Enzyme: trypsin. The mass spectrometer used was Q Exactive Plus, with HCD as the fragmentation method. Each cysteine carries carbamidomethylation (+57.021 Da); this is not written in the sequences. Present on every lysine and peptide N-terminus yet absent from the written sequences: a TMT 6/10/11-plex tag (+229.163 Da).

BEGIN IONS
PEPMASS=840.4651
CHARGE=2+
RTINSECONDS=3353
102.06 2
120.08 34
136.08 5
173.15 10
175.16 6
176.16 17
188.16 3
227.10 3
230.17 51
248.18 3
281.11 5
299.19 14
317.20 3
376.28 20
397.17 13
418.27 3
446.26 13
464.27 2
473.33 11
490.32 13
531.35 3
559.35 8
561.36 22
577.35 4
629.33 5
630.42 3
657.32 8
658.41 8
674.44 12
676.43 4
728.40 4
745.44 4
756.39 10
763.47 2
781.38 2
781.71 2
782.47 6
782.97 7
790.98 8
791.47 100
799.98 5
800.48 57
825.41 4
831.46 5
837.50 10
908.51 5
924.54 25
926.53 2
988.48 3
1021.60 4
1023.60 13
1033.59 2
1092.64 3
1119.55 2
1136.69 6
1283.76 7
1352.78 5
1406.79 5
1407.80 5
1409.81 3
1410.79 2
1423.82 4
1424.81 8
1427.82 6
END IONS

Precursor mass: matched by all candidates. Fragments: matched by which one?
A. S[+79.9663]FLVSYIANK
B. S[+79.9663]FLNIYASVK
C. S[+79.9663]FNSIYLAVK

A fits best. For the b and y ions, the match counts are 12 for A, 6 for B and 4 for C.

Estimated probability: 0.99
Identified fragments:
120.08 F immonium
136.08 Y immonium
230.17 cleaved tag
376.28 y1
397.17 b1
446.26 b2-H3PO4
490.32 y2
559.35 b3-H3PO4
561.36 y3
629.33 a3
657.32 b3
658.41 b4-H3PO4
674.44 y4
728.40 a4
745.44 b5-H3PO4
756.39 b4
791.47 prec-H3PO4^2+
825.41 b5-H2O
831.46 prec-H2O^2+
837.50 y5
908.51 b6-H3PO4
924.54 y6
988.48 b6-H2O
1021.60 b7-H3PO4
1023.60 y7
1136.69 y8
1283.76 y9